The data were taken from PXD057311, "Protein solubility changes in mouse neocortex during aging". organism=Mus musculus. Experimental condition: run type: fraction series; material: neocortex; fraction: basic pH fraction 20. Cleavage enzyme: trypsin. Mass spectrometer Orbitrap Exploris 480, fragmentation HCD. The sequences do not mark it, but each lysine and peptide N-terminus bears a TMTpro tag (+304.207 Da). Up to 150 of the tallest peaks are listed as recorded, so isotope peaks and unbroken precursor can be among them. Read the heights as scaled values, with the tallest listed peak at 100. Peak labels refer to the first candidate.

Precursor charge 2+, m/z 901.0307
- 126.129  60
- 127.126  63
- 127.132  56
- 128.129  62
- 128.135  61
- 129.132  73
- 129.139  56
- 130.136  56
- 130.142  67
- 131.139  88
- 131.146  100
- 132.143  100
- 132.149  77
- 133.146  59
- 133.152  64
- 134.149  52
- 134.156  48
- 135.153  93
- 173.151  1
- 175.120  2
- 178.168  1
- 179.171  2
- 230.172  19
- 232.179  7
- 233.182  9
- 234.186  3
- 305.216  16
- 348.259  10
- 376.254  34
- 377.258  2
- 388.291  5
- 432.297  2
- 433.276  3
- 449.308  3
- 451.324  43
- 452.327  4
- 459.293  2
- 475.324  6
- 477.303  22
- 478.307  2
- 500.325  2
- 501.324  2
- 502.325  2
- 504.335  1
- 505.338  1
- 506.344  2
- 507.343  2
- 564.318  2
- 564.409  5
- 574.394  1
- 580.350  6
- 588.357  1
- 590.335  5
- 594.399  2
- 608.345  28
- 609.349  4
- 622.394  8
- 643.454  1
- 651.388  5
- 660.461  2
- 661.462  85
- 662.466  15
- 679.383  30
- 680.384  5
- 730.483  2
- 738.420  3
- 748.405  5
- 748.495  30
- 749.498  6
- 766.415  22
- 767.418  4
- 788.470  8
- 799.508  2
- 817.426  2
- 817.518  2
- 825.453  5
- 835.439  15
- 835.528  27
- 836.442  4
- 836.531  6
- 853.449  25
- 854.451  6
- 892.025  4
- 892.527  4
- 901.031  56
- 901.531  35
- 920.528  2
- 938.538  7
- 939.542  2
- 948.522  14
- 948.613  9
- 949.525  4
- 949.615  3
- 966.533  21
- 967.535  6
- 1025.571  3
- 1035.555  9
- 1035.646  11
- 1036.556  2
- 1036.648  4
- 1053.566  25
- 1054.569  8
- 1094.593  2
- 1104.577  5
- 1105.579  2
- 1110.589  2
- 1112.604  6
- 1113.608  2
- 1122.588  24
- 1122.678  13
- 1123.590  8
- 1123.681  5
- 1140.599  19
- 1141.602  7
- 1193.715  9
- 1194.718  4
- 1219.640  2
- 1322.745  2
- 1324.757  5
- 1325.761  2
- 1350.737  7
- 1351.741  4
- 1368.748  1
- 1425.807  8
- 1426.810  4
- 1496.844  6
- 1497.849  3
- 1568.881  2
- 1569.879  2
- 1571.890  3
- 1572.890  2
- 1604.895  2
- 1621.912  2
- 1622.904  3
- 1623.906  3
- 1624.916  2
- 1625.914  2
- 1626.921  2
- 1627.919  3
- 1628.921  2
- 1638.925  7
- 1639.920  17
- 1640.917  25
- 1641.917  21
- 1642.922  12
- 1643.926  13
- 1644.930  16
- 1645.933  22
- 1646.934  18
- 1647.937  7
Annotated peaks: 451.324 y1, 564.409 y2, 661.462 y3, 748.495 y4, 835.528 y5, 948.613 y6, 1035.646 y7, 1122.678 y8, 1193.715 y9, 1324.757 y10, 1425.807 y11, 376.254 b1, 477.303 b2, 608.345 b3, 679.383 b4, 766.415 b5, 853.449 b6, 966.533 b7, 1053.566 b8, 1140.599 b9, 1350.737 b11, 643.454 y3-H2O, 730.483 y4-H2O, 817.518 y5-H2O, 588.357 y9-H2O++, 459.293 b2-H2O, 590.335 b3-H2O, 748.405 b5-H2O, 835.439 b6-H2O, 948.522 b7-H2O, 1035.555 b8-H2O, 1122.588 b9-H2O, 1219.640 b10-H2O, 348.259 a1, 449.308 a2, 580.350 a3, 651.388 a4, 738.420 a5, 825.453 a6, 938.538 a7, 1025.571 a8, 1112.604 a9, 1322.745 a11, 892.025 parent-H2O++, 901.031 parent++, 305.216 tag ion, 126.129 reporter ion, 127.126 reporter ion, 127.132 reporter ion, 128.129 reporter ion, 128.135 reporter ion, 129.132 reporter ion, 129.139 reporter ion, 130.136 reporter ion, 130.142 reporter ion, 131.139 reporter ion, 131.146 reporter ion, 132.143 reporter ion, 132.149 reporter ion, 133.146 reporter ion, 133.152 reporter ion, 134.149 reporter ion, 134.156 reporter ion, 135.153 reporter ion, 377.258 b1 isotope, 452.327 y1 isotope, 478.307 b2 isotope, 609.349 b3 isotope, 662.466 y3 isotope, 680.384 b4 isotope, 749.498 y4 isotope, 767.418 b5 isotope, 836.442 b6-H2O isotope, 836.531 y5 isotope, 854.451 b6 isotope, 892.527 parent-H2O++ isotope, 901.531 parent++ isotope, 939.542 a7 isotope, 949.525 b7-H2O isotope, 949.615 y6 isotope, 967.535 b7 isotope, 1036.556 b8-H2O isotope, 1036.648 y7 isotope, 1054.569 b8 isotope, 1113.608 a9 isotope, 1123.590 b9-H2O isotope, 1123.681 y8 isotope, 1141.602 b9 isotope, 1194.718 y9 isotope, 1325.761 y10 isotope, 1351.741 b11 isotope, 1426.810 y11 isotope
Suggested sequence: ATMASSLSSPLK, confident
Mods: only the fixed ones; Molecular formula: C66[13C]14H139N15[15N]4O24S; Calculated mass: 1800.0312 Da; Error: +8.7 ppm; Explained intensity: 87%; Cleavages seen: 11 of 11; From protein: 480-kDa ankyrinG (Ank3, W6PPR4); Taxon: Mus musculus; Observed mass: 1800.047 Da